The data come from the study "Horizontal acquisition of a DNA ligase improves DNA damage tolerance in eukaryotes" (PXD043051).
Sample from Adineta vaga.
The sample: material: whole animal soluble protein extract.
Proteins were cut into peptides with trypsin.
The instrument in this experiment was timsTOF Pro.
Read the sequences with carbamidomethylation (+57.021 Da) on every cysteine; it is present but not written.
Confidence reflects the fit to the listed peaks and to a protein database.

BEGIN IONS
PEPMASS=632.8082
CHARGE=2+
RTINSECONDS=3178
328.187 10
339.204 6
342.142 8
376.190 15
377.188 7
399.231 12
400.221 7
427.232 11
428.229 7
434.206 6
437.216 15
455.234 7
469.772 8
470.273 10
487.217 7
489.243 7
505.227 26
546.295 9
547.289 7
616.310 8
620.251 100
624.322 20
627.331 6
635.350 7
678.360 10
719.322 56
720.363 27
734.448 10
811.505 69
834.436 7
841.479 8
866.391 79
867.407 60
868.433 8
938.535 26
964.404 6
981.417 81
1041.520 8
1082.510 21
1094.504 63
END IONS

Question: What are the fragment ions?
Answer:
328.187	int VLD
376.190	y3
399.231	b4
487.217	y4-H2O
505.227	y4
546.295	b5
620.251	y5
719.322	y6
866.391	y7
964.404	y8-NH3
981.417	y8
1094.504	y9

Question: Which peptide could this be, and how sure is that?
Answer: AVLDFVDENDK
Certainty: 0.99
Runners-up: none in contention

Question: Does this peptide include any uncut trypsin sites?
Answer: None present.